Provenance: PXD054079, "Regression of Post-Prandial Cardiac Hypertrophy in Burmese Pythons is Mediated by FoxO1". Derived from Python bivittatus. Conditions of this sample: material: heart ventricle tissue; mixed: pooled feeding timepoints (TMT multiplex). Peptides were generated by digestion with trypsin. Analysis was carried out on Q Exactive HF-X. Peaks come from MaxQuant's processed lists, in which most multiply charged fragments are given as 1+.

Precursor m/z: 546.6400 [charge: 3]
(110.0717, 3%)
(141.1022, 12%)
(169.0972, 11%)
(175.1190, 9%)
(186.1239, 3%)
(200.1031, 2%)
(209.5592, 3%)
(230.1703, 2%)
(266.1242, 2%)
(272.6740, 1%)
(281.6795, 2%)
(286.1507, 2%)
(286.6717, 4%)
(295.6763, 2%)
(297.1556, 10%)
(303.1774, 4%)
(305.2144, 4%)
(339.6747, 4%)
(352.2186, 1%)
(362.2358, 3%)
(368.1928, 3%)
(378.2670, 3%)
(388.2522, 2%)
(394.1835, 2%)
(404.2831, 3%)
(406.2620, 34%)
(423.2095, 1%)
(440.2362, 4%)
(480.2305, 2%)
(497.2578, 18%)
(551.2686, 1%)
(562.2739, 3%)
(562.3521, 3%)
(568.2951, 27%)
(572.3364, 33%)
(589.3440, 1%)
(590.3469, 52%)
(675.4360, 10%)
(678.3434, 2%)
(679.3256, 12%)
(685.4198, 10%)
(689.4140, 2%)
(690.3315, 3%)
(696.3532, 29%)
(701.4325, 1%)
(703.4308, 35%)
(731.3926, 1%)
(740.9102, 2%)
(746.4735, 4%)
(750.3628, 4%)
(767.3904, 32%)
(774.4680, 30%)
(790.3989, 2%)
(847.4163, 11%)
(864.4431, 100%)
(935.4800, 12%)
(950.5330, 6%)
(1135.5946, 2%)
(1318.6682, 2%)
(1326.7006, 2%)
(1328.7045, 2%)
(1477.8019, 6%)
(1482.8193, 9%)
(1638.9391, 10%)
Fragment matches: y1 +R = 175.1190, y2 +Q = 303.1774, y3 +H = 440.2362, y4 +G = 497.2578, y5 +A = 568.2951, y6 +Q = 696.3532, y7 +A = 767.3904, y8 +P = 864.4431, y9 +A = 935.4800, y11 +SL = 1135.5946, b1 +[+304.2071]-T = 406.2620, b3 +PS = 590.3469, b4 +L = 703.4308, b5 +A = 774.4680, y2-17 = 286.1507, y3-17 = 423.2095, y4-17 = 480.2305, y5-17 = 551.2686, y6-17 = 679.3256, y7-17 = 750.3628, y8-17 = 847.4163, b3-18 = 572.3364, b4-18 = 685.4198, a1 = 378.2670, a3 = 562.3521, a4 = 675.4360, a5 = 746.4735, internal-AP-28 = 141.1022, internal-AP = 169.0972, internal-AQ = 200.1031, internal-HQ = 266.1242, internal-PAQ = 297.1556, internal-APAQ = 368.1928, internal-QAGH = 394.1835, internal-PAQAGH = 562.2739, imm H = 110.0717, whole tag = 305.2144
Possible identities:
1. [+304.2071]-TPSLAPAQAGHQR - 99%
Mods: a TMTpro tag on the N-terminus
Formula: C64[13C]7H117N21[15N]2O21
Calculated monoisotopic mass: 1636.8970 Da
Precursor error: +0.7 ppm
Backbone bonds with an ion: 12 of 12
Species: Python bivittatus
Measured neutral mass: 1636.898 Da
Stretches of unproven order: none